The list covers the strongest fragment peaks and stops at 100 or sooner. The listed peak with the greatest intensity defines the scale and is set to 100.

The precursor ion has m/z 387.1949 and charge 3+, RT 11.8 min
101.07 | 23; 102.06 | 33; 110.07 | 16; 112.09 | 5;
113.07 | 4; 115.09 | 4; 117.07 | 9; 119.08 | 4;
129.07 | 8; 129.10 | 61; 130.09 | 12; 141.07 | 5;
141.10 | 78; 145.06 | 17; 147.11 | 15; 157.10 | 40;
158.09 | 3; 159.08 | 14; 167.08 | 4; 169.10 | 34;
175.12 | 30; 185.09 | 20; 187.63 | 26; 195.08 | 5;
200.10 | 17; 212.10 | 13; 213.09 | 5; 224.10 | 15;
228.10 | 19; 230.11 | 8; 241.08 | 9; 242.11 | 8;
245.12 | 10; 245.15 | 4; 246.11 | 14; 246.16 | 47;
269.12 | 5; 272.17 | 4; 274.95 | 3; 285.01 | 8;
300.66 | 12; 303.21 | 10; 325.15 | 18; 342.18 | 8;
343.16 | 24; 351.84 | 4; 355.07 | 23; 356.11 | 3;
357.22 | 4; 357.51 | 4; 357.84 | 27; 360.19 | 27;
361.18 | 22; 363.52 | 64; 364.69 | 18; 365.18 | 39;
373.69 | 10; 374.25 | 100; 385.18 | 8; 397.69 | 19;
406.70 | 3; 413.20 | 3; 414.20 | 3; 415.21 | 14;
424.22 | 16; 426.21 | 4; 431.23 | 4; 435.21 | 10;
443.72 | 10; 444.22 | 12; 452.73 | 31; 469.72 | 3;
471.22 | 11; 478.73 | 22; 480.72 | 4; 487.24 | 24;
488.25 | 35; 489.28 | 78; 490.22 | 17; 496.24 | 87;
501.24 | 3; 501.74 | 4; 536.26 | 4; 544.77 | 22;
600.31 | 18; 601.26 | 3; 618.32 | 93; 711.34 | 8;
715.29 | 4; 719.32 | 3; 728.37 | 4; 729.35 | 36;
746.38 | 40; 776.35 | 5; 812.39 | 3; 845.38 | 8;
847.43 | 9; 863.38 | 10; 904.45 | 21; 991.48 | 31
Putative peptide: unassigned
Precursor neutral mass: 1158.563 Da

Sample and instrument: Source species: Bacillus amyloliquefaciens. Recorded for this sample: strain: Ba168 (CGMCC 6462); material: culture supernatant proteins; medium: inorganic nitrogen medium (glucose, ammonium sulfate); time: 72 h; extract: ammonium sulfate precipitate, tryptic digest. The digest was prepared with trypsin. Measured on Q Exactive.